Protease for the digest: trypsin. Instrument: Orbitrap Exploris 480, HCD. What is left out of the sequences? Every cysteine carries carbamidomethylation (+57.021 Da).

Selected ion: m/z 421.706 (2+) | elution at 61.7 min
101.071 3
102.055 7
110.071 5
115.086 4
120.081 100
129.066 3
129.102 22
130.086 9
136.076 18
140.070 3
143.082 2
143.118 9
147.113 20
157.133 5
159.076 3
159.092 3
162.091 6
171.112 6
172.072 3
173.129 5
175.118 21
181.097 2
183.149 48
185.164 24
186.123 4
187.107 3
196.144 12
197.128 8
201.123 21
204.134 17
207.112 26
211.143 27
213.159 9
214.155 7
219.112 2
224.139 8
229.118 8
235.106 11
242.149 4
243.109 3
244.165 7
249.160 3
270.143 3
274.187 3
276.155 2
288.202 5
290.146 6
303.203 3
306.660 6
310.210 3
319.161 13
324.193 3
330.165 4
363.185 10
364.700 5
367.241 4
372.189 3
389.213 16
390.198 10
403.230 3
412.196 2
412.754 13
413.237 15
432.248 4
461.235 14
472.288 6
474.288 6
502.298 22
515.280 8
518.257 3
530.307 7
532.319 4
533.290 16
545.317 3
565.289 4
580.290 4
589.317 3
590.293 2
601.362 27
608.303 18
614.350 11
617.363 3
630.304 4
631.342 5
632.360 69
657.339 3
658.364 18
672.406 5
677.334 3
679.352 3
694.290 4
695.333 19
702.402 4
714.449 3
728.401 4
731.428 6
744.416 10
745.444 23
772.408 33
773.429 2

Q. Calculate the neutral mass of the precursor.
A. 841.397 Da [(m/z − 1.00728) × 2].

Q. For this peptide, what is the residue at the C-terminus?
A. K = lysine.

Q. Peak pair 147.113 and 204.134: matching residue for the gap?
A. That is a gap of 57.021, so it matches glycine (G) (residue mass 57.021).

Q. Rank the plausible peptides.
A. FSFAAN[Deamidated]GK - 99%

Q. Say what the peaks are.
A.
120.081  imm(F)
129.102  y1-H2O+
130.086  y1-NH3+
147.113  y1+
186.123  y2-H2O+
187.107  y2-NH3+
204.134  y2+
207.112  a2+
235.106  b2+
319.161  y3+
372.189  y4-H2O+
390.198  y4+
461.235  y5+
608.303  y6+
695.333  y7+

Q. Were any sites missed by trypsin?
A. Missed cleavages: none.

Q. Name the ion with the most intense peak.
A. The identity of the m/z 120.081 peak is imm(F): the immonium ion of phenylalanine.